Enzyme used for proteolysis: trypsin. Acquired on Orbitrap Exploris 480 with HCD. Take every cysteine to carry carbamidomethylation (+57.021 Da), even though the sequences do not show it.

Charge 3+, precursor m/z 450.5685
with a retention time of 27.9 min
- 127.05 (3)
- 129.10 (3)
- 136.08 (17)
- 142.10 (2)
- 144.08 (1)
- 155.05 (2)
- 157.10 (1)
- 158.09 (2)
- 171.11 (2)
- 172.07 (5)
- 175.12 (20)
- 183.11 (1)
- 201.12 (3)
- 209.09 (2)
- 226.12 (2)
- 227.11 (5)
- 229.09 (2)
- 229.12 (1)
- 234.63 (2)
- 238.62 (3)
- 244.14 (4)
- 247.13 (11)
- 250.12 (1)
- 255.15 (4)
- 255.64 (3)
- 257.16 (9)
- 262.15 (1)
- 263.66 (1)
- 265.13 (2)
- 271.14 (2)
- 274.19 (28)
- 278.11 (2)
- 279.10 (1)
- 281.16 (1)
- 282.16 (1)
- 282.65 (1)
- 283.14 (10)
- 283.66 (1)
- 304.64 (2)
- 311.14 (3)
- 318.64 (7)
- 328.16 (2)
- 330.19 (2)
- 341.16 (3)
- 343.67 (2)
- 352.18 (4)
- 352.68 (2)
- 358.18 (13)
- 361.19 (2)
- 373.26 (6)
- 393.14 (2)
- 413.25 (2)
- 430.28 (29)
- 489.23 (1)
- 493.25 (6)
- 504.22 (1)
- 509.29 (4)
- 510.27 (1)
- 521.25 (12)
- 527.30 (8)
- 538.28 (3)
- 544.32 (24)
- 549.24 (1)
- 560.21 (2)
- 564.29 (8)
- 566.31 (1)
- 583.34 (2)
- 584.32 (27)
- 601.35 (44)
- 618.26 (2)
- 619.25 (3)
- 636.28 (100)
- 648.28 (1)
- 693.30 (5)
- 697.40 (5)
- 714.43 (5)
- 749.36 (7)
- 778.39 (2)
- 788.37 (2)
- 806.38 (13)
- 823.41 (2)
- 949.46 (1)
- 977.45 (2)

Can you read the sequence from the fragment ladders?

Precursor (3+) at m/z 450.5685: neutral mass 1348.684 Da.

y series | from C-terminus | start H2O + H+ (19.018):
y1 175.12: +156.10 = R
y2 274.19: +99.07 = V
y3 373.26: +99.07 = V
y4 430.28: +57.02 = G
y5 544.32: +114.04 = N
y6 601.35: +57.03 = G
y7 714.43: +113.08 = L/I
Remaining mass between the last y ion and MH+: 635.26 = a stretch of undetermined residues

b ladder (N-terminus first), start = proton (1.007):
b2 244.14: +243.13 = maybe D + K, or R + S; order not shown
b3 358.18: +114.04 = N
b4 521.25: +163.07 = Y
b5 636.28: +115.03 = D
b6 749.36: +113.08 = L/I
b7 806.38: +57.02 = G
b9 977.45: +171.07 = maybe G + N; order not shown
MH+ less water exceeds the last b ion by 354.23, corresponding to a stretch of undetermined residues

These singly charged ions give only part of the sequence: (243.13 Da)NYDLGNGVVR. Each L may be isoleucine.

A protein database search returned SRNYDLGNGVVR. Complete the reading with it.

SR weighs 243.133, for the gap of 243.13.
Peptide mass: 1348.685 Da (calculated).

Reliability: high
Annotation:
b5	636.28
y6	601.35
y4	430.28
y2	274.19
y6-NH3	584.32
y5	544.32
y1	175.12
Y immonium	136.08
b7	806.38
b3	358.18
b4	521.25
y2-NH3	257.16
y5-NH3	527.30
b6	749.36
b5++	318.64
a4	493.25
y3	373.26
y7	714.43
internal GN	172.07
b2-NH3	227.11
y7-NH3	697.40
b2	244.14
internal DL-CO	201.12
internal GV-CO	129.10
b5-NH3	619.25
b3-NH3	341.16
y1-NH3	158.09
a7	778.39
internal NY	278.11
b9	977.45
internal NGV	271.14
internal GNG	229.09
b5-H2O	618.26
a3	330.19
b7-H2O	788.37
internal GNGV	328.16
internal LG	171.11
internal NYD	393.14
y4-NH3	413.25
internal GV	157.10
internal YD	279.10
b4-NH3	504.22
internal GN-CO	144.08
internal RNYD	549.24
a9	949.46
internal DL	229.12
internal NY-CO	250.12
b9++	489.23